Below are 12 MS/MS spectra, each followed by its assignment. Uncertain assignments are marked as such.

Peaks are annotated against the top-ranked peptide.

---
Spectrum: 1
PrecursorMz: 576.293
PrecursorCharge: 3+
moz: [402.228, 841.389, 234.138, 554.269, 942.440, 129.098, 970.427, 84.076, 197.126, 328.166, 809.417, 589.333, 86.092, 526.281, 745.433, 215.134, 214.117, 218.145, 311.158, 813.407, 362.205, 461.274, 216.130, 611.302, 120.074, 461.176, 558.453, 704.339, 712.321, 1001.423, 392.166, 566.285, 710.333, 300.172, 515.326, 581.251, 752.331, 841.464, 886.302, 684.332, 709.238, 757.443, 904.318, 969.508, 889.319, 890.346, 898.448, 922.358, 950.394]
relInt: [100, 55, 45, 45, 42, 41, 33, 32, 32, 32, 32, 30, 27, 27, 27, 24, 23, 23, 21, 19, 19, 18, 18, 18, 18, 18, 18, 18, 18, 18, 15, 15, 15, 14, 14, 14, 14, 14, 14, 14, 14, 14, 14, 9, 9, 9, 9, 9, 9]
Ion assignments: 402.228 = y(4); 515.326 = y(5) +I; 757.443 = y(7) +IE; 554.269 = b(5); 328.166 = b(6)++ +T; 841.389 = b(8) +GE; 970.427 = b(9) +E; 216.130 = y(2)-H2O
Best candidate: GRN(deam)PQTGEEIEIPASK
Match confidence: possible, 45%
Close rivals: GRNPQ(deam)TGEEIEIPASK [unlikely, 25%]

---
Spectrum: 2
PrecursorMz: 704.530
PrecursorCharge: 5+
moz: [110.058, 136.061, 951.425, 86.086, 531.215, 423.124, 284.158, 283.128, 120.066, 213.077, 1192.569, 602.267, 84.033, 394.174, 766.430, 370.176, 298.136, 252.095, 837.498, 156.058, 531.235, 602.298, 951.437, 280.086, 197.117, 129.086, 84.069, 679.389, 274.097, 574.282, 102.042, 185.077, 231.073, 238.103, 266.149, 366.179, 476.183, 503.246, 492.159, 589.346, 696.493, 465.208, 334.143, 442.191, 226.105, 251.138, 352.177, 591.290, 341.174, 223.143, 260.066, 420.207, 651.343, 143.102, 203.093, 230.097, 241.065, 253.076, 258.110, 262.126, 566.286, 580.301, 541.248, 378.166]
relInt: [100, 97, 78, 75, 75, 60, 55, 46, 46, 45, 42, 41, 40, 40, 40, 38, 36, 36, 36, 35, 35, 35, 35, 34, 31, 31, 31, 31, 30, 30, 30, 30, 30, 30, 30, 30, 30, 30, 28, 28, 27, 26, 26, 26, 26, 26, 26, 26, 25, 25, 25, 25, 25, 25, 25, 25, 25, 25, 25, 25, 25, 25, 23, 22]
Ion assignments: no assignments
Best candidate: none found

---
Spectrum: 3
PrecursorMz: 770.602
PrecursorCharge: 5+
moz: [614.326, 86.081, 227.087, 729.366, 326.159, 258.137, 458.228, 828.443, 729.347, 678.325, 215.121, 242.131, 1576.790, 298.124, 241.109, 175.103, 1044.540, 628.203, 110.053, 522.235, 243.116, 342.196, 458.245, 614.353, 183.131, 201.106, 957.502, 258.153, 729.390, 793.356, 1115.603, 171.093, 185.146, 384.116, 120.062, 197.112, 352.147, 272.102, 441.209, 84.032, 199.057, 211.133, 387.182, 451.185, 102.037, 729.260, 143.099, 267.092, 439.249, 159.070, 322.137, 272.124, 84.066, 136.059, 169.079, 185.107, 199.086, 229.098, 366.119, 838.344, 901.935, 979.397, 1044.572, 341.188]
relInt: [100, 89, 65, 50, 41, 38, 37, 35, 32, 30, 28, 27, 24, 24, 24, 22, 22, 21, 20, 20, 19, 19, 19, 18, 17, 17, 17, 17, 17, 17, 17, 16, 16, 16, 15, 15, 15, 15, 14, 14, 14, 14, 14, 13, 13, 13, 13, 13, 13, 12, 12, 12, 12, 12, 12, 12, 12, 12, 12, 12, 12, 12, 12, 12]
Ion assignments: 522.235 = y(4); 678.325 = y(6) +GV; 793.356 = y(7) +D; 628.203 = b(5); 729.260 = b(6) +T; 979.397 = b(8) +HL; 901.935 = b(16)++; 614.326 = y(6)-CH4SO; 366.119 = b(3)-H2O; 1576.790 = b(30)-NH3++
Best candidate: MDHEDTHLGKVEIAPEVIEVIAGIAASEVDGVAEM(ox)R at M+2
Match confidence: possible, 60%

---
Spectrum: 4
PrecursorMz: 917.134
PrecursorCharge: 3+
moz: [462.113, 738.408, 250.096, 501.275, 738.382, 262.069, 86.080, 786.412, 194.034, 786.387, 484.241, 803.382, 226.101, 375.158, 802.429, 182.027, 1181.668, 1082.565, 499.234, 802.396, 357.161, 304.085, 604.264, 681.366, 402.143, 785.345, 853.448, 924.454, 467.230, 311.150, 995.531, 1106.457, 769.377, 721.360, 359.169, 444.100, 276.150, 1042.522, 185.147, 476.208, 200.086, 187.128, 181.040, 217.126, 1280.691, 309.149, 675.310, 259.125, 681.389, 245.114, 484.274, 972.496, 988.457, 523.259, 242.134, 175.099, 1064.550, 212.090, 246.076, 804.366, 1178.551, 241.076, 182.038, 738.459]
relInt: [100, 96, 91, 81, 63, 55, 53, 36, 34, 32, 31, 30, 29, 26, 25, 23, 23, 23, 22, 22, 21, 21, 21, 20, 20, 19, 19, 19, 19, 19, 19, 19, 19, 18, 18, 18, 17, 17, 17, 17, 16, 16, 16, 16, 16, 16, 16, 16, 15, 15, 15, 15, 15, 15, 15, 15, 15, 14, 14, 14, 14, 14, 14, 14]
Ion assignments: 786.387 = y(7); 1042.522 = y(9) +QK; 786.412 = y(14)++; 803.382 = b(15)++
Best candidate: MSTTIDPTDKSPLFATQKGAAYNYK at M+1
Match confidence: possible, 45%

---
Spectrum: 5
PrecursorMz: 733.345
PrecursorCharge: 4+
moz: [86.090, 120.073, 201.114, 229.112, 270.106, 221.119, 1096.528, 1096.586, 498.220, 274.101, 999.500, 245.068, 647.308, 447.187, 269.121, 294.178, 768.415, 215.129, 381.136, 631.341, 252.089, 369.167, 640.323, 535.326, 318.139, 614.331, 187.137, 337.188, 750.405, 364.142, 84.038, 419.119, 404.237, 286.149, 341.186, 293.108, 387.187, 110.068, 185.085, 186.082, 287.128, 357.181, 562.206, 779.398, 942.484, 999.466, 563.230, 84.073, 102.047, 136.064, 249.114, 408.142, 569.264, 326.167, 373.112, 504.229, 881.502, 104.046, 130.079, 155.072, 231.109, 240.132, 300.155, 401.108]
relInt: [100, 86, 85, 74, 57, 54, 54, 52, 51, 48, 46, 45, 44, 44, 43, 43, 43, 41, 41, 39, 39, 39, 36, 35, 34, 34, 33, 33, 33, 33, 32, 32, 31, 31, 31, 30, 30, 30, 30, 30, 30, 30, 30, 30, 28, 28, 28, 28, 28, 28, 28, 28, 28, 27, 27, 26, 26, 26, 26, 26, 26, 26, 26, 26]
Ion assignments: 631.341 = y(5); 768.415 = y(6) +H; 419.119 = b(4); 401.108 = b(4)-H2O
Best candidate: N(deam)GMDLADEVGDETTGDMLLAIHQNIEK
Match confidence: unlikely, 30%

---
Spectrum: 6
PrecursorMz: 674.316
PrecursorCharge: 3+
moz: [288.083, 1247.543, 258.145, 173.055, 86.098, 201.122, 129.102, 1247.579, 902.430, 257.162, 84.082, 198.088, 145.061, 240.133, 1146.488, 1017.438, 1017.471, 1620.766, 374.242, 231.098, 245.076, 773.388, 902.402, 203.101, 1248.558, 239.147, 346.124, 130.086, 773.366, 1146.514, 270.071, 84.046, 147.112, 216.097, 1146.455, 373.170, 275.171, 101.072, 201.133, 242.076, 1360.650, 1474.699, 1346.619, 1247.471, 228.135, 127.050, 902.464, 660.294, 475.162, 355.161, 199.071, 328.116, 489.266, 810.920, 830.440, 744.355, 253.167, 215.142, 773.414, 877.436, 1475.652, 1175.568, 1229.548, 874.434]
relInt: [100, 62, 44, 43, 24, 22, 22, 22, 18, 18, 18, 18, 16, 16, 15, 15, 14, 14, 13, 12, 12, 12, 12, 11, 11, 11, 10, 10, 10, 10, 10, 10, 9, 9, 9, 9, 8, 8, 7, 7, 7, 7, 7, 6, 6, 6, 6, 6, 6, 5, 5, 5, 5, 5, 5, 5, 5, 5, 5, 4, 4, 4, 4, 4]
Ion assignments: 147.112 = y(1) +K; 275.171 = y(2) +Q; 374.242 = y(3) +V; 489.266 = y(4) +D; 877.436 = y(8); 1620.766 = y(14); 173.055 = b(2) +N(deam)G; 288.083 = b(3) +D; 129.102 = y(1)-H2O; 130.086 = y(1)-NH3; 257.162 = y(2)-H2O; 258.145 = y(2)-NH3; 270.071 = b(3)-H2O; 145.061 = a(2); 328.116 = TED-H2O internal; 346.124 = TED internal; 84.046 = immonium E-H2O; 86.098 = immonium L/I; 101.072 = immonium Q
Best candidate: N(deam)GDITEDELRASTEDVQK
Match confidence: probable, 85%
Bonds covered: 8 of 17

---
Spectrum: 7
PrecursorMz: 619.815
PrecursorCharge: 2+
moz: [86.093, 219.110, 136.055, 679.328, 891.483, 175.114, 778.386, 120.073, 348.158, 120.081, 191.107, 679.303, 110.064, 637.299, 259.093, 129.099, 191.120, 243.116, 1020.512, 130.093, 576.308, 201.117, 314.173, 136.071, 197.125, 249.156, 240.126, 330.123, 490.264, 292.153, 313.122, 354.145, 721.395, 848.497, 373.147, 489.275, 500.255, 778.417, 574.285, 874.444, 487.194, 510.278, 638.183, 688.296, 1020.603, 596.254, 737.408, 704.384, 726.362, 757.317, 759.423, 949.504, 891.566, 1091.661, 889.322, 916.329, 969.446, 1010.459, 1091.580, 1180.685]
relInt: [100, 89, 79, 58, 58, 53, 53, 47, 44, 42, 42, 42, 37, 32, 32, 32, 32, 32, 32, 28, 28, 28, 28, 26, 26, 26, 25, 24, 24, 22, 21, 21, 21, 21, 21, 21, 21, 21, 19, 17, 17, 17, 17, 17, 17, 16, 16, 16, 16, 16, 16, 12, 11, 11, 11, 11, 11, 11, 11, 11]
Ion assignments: 489.275 = y(4); 576.308 = y(5) +S; 679.328 = y(6) +C; 778.386 = y(7) +V; 891.483 = y(8) +L; 1020.512 = y(9) +E; 219.110 = b(2) +FA; 348.158 = b(3) +E; 874.444 = y(8)-NH3; 191.120 = a(2); 120.081 = immonium F
Best candidate: FAELVCSNSLR
Match confidence: confident, 99%
Bonds covered: 6 of 10

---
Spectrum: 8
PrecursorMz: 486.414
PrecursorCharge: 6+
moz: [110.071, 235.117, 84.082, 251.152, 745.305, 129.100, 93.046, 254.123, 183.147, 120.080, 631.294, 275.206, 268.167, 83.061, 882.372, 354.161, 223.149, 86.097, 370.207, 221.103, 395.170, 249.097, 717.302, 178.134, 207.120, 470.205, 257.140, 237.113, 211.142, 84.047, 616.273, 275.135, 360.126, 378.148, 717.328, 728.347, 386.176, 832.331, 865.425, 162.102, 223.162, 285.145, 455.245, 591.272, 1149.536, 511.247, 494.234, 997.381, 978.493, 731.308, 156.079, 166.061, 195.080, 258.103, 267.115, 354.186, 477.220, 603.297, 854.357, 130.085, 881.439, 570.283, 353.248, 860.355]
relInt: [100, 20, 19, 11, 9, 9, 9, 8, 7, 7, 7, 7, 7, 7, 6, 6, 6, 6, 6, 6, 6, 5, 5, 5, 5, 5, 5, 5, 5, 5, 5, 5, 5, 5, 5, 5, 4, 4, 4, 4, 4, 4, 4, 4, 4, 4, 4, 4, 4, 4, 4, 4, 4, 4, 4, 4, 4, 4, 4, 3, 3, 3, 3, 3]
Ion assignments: no assignments
Best candidate: unidentified

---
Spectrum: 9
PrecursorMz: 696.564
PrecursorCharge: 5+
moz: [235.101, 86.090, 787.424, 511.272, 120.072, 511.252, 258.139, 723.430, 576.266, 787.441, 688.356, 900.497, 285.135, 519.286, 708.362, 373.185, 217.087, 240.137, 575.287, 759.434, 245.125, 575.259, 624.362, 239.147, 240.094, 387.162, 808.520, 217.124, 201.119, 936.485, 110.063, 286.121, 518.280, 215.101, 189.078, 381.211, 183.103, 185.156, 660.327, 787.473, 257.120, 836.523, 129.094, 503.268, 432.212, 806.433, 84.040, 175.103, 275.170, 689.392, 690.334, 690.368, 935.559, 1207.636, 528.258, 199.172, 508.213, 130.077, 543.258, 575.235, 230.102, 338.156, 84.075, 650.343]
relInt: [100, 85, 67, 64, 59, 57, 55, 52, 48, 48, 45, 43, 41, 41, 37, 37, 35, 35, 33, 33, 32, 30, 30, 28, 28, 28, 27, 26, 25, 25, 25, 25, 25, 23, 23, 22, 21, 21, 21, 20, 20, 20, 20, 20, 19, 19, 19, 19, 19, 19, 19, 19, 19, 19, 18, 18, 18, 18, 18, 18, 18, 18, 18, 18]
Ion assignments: 275.170 = y(2) +QK; 519.286 = y(4) +PF; 650.343 = y(5) +M; 806.433 = y(7) +VG; 518.280 = y(9)++ +TQ; 575.259 = b(5); 688.356 = b(6) +I; 787.424 = b(7) +V; 900.497 = b(8) +I; 690.334 = y(6)-NH3; 239.147 = b(2)-NH3; 576.266 = b(5) iso1
Best candidate: VRGM(ox)DIVIVTTANTDEEARELLTQVGMPFQK at M+1
Match confidence: possible, 60%
Close rivals: VRGM(ox)DIVIVTTAN(deam)TDEEARELLTQVGMPFQK [unlikely, 20%]; VRGM(ox)DIVIVTTANTDEEARELLTQ(deam)VGMPFQK [unlikely, 5%]

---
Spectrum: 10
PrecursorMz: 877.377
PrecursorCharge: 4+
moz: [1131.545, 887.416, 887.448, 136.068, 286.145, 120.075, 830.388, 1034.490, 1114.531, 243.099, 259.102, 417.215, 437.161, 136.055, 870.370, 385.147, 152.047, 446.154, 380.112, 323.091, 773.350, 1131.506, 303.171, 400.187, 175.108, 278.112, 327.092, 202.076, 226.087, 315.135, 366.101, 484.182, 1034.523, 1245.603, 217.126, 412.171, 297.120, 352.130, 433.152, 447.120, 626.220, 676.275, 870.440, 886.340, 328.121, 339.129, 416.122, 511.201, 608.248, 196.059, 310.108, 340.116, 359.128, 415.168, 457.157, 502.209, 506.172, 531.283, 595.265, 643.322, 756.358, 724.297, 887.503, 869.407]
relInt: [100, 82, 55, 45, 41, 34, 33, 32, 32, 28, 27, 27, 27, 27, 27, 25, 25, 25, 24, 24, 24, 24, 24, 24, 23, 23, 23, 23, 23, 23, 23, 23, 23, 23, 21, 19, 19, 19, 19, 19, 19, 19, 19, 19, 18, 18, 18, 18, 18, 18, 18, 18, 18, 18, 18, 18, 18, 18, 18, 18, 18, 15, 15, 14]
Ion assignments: 417.215 = y(3) +NQR; 773.350 = y(6) +NQN; 830.388 = y(7) +G; 887.416 = y(8) +G; 1034.490 = y(9) +F; 1131.545 = y(10) +P; 259.102 = b(4); 400.187 = y(3)-NH3; 870.370 = y(8)-NH3; 328.121 = b(5)-H2O; 385.147 = b(6)-H2O; 278.112 = GGY internal
Best candidate: GGSGSGGYNEGNSGGGQYFGGGQNDNPFGGNQNNQR
Match confidence: possible, 60%

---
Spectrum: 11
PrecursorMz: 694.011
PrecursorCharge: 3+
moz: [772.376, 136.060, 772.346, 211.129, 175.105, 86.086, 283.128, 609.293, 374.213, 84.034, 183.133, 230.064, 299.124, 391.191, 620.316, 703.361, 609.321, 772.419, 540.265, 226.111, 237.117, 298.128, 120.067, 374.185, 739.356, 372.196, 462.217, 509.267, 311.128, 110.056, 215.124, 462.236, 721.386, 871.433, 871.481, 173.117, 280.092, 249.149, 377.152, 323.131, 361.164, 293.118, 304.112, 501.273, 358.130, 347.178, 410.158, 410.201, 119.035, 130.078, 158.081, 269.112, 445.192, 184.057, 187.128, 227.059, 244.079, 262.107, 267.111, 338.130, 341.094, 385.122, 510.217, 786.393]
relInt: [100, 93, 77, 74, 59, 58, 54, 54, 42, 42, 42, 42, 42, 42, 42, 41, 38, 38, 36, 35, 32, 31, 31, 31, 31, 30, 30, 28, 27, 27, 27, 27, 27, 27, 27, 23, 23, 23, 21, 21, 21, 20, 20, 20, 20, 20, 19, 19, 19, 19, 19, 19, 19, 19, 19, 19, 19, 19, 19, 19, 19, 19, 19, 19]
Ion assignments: 391.191 = y(3) +SER; 462.236 = y(4) +A; 609.293 = y(5) +F; 772.376 = y(6) +Y; 871.433 = y(7) +V; 374.213 = b(3) +PLY; 739.356 = b(6) +YTT; 620.316 = b(5)-H2O
Best candidate: PLYYTTINDQVYFASER
Match confidence: probable, 90%
Bonds covered: 7 of 16

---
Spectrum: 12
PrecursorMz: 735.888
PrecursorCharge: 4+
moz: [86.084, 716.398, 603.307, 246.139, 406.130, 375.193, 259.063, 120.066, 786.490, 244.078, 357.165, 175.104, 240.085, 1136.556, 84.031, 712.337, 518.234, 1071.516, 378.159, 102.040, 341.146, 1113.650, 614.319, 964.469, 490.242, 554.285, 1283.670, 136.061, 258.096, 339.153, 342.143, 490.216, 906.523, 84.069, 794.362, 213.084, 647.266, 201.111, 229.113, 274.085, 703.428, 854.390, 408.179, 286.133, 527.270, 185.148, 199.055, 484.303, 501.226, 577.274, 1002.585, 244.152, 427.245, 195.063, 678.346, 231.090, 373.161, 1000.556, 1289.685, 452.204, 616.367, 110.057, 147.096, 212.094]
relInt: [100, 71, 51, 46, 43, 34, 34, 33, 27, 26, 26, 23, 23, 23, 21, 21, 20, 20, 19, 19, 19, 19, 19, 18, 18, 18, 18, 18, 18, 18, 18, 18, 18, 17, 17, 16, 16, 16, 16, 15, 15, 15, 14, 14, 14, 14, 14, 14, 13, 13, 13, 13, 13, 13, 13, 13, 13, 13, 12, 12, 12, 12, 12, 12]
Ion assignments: no assignments
Best candidate: no reliable match

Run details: Organism(s): Bacillus subtilis. Cleaved with trypsin. Recorded on TripleTOF 5600.